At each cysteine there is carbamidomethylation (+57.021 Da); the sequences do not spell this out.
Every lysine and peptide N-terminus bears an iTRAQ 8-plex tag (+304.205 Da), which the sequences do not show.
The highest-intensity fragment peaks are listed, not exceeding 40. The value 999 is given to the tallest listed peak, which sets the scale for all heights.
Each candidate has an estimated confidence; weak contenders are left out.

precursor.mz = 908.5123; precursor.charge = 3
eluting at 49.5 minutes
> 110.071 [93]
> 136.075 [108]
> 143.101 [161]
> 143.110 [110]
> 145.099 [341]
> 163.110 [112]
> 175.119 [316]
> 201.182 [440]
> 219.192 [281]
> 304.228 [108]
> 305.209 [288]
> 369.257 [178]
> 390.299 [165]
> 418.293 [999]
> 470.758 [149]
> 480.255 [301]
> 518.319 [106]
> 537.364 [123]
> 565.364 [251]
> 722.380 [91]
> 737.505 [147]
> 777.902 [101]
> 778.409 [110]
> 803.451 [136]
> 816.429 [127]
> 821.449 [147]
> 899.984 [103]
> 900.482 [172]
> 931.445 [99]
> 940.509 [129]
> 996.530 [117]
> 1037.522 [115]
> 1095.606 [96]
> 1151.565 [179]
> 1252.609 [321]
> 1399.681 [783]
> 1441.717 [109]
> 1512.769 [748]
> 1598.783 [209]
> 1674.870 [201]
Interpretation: KPVFTTPLNSVDNLVEGER
ID confidence: probable, 85%
Next best: none of these (outside chance, 15%)
Modifications: only the fixed ones
Matched intensity: 14%
Cleavages seen: 5 of 18
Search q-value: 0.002
Protein: I-connectin (C7M84_016129, A0A3R7NSY1)
Position in protein: 2033-2051
Explained peaks: y1+ = 175.119, whole tag = 305.209, b1++ = 369.257, b1+ = 737.505, y7+ = 816.429, y8+ = 931.445, y13+ = 1441.717

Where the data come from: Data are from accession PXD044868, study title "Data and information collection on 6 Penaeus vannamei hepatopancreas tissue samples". Sample: Penaeus vannamei. Conditions of this sample: material: hepatopancreas; treatment: white spot syndrome virus infection; time: 12 h post infection. Digest: trypsin. Measured on Q Exactive HF.